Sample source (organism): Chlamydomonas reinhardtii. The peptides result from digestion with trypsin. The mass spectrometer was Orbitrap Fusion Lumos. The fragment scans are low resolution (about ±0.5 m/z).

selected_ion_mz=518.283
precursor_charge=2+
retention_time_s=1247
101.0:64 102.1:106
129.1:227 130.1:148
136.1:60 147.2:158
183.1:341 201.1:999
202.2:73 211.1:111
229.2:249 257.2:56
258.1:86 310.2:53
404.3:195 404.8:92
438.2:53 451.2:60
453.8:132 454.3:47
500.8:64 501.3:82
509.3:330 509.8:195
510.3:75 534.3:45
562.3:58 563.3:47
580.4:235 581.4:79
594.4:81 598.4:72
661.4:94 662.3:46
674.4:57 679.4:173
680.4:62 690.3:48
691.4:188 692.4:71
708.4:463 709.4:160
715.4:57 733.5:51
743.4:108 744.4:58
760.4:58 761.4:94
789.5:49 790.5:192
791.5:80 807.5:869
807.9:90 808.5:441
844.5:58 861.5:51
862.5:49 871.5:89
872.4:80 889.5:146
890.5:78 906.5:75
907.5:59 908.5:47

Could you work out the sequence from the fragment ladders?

The neutral mass is 1034.551 Da for the 2+ precursor at m/z 518.283.

y ladder, starting at 19.018 for water plus a proton, read from the C-terminus:
y1 147.2: +128.2 = K/Q
y3 438.2: +291.0 = tentatively C(+57.02) + M, or K/Q + Y, order unknown
y4 594.4: +156.2 = R
y5 708.4: +114.0 = N
y6 807.5: +99.1 = V
y7 906.5: +99.0 = V
Whole peptide (MH+) minus the last y ion: 129.1 = E

Reading from the N-terminal end, the b series starts at a proton (1.007):
b2 229.2: +228.2 = tentatively D + L/I, or E + V, or M + P, or N + N, order unknown
b? 598.4: +369.2 = an open gap
b? 761.4: +163.0 = Y
b? 889.5: +128.1 = K/Q
Last b ion to MH+ minus water: 128.0 = K/Q

The matching peptide is EVVNRYQK; 1034.551 Da is its calculated mass. Note that the steps do not separate K from Q.

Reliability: near certain, 99%
Assignments: a1 102.1 | y1-H2O 129.1 | immonium Y 136.1 | y1 147.2 | a2 201.1 | b2-H2O 211.1 | b2 229.2 | y2-H2O 257.2 | y2-NH3 258.1 | b3-H2O 310.2 | y6^2 404.3 | y3 438.2 | y7^2 453.8 | prec-H2O^2 509.3 | b5-H2O 580.4 | y4 594.4 | b5 598.4 | y5-NH3 691.4 | y5-NH3 M+1 692.4 | y5 708.4 | y5 M+1 709.4 | a6 733.5 | b6-H2O 743.4 | b6 761.4 | y6-NH3 790.5 | y6-NH3 M+1 791.5 | y6 807.5 | a7 861.5 | b7-H2O 871.5 | b7 889.5 | b7 M+1 890.5 | y7 906.5